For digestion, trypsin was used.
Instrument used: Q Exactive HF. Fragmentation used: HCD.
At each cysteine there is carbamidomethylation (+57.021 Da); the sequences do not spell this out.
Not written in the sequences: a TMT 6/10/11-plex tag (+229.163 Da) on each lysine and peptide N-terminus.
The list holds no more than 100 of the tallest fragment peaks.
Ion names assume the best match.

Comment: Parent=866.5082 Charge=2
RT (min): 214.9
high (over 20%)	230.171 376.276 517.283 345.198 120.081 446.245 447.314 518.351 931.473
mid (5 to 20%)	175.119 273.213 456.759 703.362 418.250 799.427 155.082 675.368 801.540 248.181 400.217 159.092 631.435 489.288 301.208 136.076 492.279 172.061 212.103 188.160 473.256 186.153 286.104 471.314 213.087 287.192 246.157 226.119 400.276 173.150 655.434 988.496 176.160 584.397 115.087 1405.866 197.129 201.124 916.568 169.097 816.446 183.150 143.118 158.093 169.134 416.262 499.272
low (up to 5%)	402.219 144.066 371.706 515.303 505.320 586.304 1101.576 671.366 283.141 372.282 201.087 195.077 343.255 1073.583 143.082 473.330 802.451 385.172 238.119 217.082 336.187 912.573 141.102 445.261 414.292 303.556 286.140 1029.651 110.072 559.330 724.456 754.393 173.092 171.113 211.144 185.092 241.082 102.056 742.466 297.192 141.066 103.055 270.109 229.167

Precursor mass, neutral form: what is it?
Neutral mass: 1731.002 Da; formula: (m/z − 1.00728) × 2.

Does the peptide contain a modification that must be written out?
No modification to report.

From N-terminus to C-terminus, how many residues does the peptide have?
12 amino acid residues.

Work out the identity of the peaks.
y(1) +K: 376.276
y(2) +A: 447.314
y(3) +A: 518.351
y(4) +I: 631.435
y(6) +GL: 801.540
y(7) +D: 916.568
y(8) +L: 1029.651
b(1) +D: 345.198
b(2) +T: 446.245
b(3) +A: 517.283
b(4) +W: 703.362
b(5) +L: 816.446
b(6) +D: 931.473
b(7) +G: 988.496
b(8) +L: 1101.576
b(3)-H2O: 499.272
a(2): 418.250
a(3): 489.288
a(4): 675.368
a(8): 1073.583
int LDG: 286.140
immonium W: 159.092
cleaved tag: 230.171

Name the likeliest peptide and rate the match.
DTAWLDGLIAAK
ID confidence: almost certain, 99%
Next best: none

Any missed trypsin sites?
No.

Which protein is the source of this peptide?
Acetyl-CoA carboxylase (EHUX00137_LOCUS42096, A0A7S3X210), residues 592 to 603 (other genes whose proteins hold it: 2).